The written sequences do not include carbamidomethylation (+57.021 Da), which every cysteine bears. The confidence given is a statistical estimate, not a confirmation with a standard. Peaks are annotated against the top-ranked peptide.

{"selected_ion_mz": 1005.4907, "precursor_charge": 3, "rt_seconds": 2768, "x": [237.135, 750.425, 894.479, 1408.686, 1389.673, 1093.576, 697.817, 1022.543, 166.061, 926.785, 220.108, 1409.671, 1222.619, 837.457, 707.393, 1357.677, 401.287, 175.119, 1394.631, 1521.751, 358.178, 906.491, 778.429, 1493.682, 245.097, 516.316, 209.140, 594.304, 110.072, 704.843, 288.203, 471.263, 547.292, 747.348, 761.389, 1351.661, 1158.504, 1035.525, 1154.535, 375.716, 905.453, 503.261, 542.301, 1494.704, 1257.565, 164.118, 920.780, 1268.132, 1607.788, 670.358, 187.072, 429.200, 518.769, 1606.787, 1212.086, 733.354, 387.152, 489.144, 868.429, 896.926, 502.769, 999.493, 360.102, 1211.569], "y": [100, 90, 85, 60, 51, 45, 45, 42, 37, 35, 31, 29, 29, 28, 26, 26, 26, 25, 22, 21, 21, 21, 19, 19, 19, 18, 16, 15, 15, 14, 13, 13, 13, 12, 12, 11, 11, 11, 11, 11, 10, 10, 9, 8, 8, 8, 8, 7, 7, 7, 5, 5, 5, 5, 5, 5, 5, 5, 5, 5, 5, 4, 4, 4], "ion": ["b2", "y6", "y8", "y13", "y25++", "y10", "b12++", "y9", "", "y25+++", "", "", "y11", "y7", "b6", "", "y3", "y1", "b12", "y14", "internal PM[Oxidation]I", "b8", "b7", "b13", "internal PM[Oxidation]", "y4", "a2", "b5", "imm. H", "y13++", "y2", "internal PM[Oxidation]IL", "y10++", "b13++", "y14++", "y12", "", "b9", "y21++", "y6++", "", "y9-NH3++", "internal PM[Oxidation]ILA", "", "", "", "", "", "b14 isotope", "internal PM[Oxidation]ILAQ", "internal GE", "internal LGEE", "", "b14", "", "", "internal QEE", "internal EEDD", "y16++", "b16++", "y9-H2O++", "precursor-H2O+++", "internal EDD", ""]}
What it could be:
* VHPM[Oxidation]ILAQEEDDVLGEEAQGSPHDIIR (prob. 99%)
Calculated mass: 3013.4451 Da | Intensity explained: 84%

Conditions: Source organism: Homo sapiens. Proteins were proteolysed with trypsin. Fragmentation technique: HCD.